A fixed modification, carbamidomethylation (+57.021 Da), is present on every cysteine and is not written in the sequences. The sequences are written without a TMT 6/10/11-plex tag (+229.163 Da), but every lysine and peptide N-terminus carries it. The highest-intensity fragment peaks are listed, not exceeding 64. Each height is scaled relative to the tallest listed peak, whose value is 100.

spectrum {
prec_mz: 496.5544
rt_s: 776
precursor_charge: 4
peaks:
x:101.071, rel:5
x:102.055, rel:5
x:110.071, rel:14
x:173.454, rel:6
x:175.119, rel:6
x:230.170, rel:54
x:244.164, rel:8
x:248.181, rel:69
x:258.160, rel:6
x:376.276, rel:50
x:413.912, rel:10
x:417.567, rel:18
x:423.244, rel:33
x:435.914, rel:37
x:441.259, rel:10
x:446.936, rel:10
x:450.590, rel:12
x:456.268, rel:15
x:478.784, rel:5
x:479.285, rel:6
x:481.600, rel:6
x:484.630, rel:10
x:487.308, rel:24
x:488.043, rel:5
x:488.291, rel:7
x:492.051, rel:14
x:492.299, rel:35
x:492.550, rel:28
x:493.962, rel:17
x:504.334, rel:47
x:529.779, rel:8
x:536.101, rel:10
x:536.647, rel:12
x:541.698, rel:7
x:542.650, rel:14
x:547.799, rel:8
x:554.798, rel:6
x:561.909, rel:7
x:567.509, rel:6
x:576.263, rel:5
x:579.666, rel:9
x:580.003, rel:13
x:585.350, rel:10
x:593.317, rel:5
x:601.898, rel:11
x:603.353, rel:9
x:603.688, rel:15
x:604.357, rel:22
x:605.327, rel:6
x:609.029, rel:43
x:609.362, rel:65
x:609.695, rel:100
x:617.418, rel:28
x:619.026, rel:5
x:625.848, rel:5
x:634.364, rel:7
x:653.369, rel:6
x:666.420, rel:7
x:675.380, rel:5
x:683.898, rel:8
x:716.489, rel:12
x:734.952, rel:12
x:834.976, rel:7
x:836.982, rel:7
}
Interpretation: REHEKEVLQK
Assignment confidence: 0.99
Mods: only the fixed ones | Precursor mass error: +0.2 ppm | Intensity explained: 42% | Residues the ladder does not order: R1-E2, K5-E6
Peak labels: 101.071 is imm Q | 102.055 is imm E | 110.071 is imm H | 230.170 is tag ion | 258.160 is b2(2+) | 376.276 is y1 | 423.244 is b6(3+) | 456.268 is b7(3+) | 487.308 is y2-NH3 | 492.051 is p-H2O(4+) | 492.299 is p-NH3(4+) | 492.550 is p-NH3(4+) isotope | 493.962 is b8(3+) | 504.334 is y2 | 536.647 is b9(3+) | 601.898 is y6(2+) | 617.418 is y3 | 625.848 is b6-NH3(2+) | 634.364 is b6(2+) | 666.420 is y7(2+) | 675.380 is b7-NH3(2+) | 683.898 is b7(2+) | 716.489 is y4 | 734.952 is y8(2+)

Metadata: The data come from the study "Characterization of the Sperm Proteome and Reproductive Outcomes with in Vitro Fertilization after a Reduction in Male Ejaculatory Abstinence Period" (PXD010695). Species sampled: Homo sapiens. Sample details: material: sperm from semen; clinical group: normal. Proteins were cut into peptides with trypsin. How were the spectra acquired? On Orbitrap Fusion, using HCD.